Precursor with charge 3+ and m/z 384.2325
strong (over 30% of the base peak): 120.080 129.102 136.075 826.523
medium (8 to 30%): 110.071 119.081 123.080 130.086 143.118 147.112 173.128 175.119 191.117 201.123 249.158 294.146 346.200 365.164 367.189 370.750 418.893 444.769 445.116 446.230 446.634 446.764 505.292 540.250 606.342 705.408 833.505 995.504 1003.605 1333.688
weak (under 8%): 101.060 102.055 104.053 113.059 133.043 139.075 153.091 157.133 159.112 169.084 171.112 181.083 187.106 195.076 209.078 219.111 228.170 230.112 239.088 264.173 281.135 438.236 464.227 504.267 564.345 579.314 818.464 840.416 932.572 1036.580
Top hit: FAVKVTTASVK
Conf.: confident, 99%
Molecular formula: C53H91N13O15; Monoisotopic mass: 1149.6758 Da; Precursor error: -0.1 ppm; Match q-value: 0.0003; Protein's organism: Mus musculus; Measured neutral mass: 1149.676 Da; Stretches of unproven order: T7-A8, S9-V10
Ion assignments: 120.08 is imm F | 129.10 is y(1)-H2O | 1003.61 is y(10) | 147.11 is y(1) | 705.41 is y(7) | 833.51 is y(8) | 191.12 is a(2) | 606.34 is y(6) | 130.09 is y(1)-NH3 | 505.29 is y(5) | 219.11 is b(2) | 932.57 is y(9) | 818.46 is b(8) | 264.17 is b(5)-H2O++ | 228.17 is y(2)-H2O

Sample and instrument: Organisms in this study: Homo sapiens and Mus musculus. The study asks how polyglutamine-expanded huntingtin disrupts translation, leading to ribosome pausing, collisions and eIF5A depletion in Huntington's disease models. Proteomics was done on isolated polysomes, including RNase-digested polysomes, and on detergent-resistant aggregate fractions from HD mouse brain and cultured cells. Recorded for this sample: method: HCD, Orbitrap MS/MS peak list (MaxQuant). Proteolysis: trypsin. Processing: isotope clusters collapsed and converted to charge 1; other peaks left as measured.